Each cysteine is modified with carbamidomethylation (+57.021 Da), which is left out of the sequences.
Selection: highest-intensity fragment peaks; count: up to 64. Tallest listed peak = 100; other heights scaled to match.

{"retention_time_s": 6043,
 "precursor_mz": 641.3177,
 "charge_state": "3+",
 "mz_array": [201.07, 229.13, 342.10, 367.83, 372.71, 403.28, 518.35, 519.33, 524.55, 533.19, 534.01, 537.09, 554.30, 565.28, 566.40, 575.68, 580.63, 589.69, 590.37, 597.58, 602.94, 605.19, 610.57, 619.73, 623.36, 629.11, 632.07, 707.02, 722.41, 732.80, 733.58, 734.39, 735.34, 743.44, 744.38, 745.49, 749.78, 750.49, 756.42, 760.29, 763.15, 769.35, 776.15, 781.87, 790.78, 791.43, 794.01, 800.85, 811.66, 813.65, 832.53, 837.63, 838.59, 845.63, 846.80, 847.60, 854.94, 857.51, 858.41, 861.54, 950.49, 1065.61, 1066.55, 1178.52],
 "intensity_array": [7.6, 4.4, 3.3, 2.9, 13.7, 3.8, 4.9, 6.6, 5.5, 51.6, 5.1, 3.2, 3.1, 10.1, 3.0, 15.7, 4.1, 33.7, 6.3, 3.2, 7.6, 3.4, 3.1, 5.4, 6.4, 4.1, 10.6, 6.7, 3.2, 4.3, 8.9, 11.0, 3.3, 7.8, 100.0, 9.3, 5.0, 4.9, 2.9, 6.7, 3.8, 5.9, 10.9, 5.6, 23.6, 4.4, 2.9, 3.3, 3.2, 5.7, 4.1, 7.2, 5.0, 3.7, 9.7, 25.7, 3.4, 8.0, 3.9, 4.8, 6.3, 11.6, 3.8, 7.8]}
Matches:
  DILDGK[Label:13C(6)15N(2)]YDHIPEDAFR[Label:13C(6)15N(4)] (99%)
Modified residues: a heavy SILAC label on K6 and a heavy SILAC label on R16
Chemical formula: C73[13C]12H126N16[15N]6O28
Calculated monoisotopic mass: 1920.9337 Da
Precursor error: -1.2 ppm
Bond coverage: 8 of 15
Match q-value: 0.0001
Source protein: ATP synthase subunit beta (atpD, A6QIU7)
Organism: Staphylococcus aureus
Precursor neutral mass: 1920.931 Da
Fragment assignments: y(6) (744.38), b(9)^2+ (533.19), b(10)^2+ (589.69), y(14)^2+ (847.60), y(13)^2+ (790.78), y(6)^2+ (372.71), b(9) (1065.61), y(14)^3+ (565.28), y(6) isotope (745.49), y(12)^2+ (733.58), y(7) (857.51), b(10) (1178.52), a(2) (201.07), b(7) (813.65), y(4) (518.35), b(2) (229.13), y(7) isotope (858.41), y(3) (403.28), b(9) isotope (1066.55), b(3) (342.10)

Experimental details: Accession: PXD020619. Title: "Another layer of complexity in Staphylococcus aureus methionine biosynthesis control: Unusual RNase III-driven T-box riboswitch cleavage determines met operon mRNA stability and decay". Sample from Staphylococcus aureus subsp. aureus str. Newman. The protein sample was treated with trypsin for digestion. MS/MS fragmentation: CID. Fragment tolerance: 0.5 m/z.